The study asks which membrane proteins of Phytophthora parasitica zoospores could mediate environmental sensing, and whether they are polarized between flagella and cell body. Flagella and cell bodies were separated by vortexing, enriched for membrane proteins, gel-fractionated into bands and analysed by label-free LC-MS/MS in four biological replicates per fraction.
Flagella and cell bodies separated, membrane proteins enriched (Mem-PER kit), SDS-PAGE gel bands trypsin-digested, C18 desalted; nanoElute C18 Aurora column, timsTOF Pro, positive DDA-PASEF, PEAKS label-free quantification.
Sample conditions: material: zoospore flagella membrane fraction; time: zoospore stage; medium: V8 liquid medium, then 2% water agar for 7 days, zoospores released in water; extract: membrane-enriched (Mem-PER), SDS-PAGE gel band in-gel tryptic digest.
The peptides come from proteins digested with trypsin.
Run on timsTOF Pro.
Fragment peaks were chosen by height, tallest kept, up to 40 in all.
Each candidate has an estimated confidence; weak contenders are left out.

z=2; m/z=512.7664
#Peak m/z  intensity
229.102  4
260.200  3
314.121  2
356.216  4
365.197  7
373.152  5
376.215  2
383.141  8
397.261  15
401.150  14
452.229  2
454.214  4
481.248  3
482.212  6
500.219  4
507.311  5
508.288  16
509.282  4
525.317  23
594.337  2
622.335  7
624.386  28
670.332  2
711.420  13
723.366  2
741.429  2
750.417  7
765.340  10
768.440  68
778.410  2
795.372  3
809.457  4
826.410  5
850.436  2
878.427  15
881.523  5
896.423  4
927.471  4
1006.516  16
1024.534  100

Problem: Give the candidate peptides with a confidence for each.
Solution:
* C(pyrocam)LGSVQHLK (prob. 90%)

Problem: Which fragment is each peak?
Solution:
| m/z | ion |
|---|---|
| 1024.53 | precursor |
| 768.44 | y7 |
| 624.39 | y5 |
| 525.32 | y4 |
| 508.29 | y4-NH3 |
| 878.43 | b8 |
| 397.26 | y3 |
| 401.15 | b4 |
| 711.42 | y6 |
| 765.34 | b7 |
| 383.14 | b4-H2O |
| 750.42 | y7-H2O |
| 365.20 | int(VQH) |
| 482.21 | b5-H2O |
| 881.52 | y8 |
| 507.31 | y4-H2O |
| 356.22 | y6++ |
| 500.22 | b5 |
| 229.10 | a2 |
| 260.20 | y2 |
| 376.22 | y7-NH3++ |
| 452.23 | int(SVQH) |
| 314.12 | b3 |

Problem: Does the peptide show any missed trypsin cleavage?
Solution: No, none.